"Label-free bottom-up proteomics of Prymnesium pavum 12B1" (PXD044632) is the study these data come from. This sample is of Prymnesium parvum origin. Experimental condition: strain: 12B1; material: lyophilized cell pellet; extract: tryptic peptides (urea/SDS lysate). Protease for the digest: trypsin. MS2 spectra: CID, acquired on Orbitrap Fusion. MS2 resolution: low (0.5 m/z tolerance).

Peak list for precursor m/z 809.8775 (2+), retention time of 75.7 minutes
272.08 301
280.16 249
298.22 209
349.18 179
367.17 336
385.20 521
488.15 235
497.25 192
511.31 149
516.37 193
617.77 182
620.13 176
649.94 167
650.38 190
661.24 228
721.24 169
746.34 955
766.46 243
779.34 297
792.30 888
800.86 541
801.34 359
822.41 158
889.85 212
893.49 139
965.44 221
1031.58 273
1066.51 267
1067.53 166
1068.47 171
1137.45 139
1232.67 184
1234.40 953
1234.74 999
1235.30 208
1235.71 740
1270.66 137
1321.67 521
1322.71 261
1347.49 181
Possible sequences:
1) SPLSPATWTAEEDSK (99%)
Modified residues: none
Molecular formula: C70H107N17O27
Theoretical neutral mass: 1617.7522 Da
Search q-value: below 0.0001
Organism: Prymnesium parvum
Observed mass: 1617.740 Da
Order not shown by the fragments: P2-L3, T9-E12, D13-K15
Identified fragments:
349.18: y3 +DSK
779.34: y7
965.44: y8 +W
1066.51: y9 +T
1137.45: y10 +A
1234.74: y11 +P
617.77: y11^2
1321.67: y12 +S
766.46: y14^2 +PL
298.22: b3 +SPL
385.20: b4 +S
1270.66: b12
280.16: b3-18
367.17: b4-18
822.41: b8-18
661.24: y12^2 or y6-17
800.86: precursor-18^2
1067.53: y9 13C
1322.71: y12 13C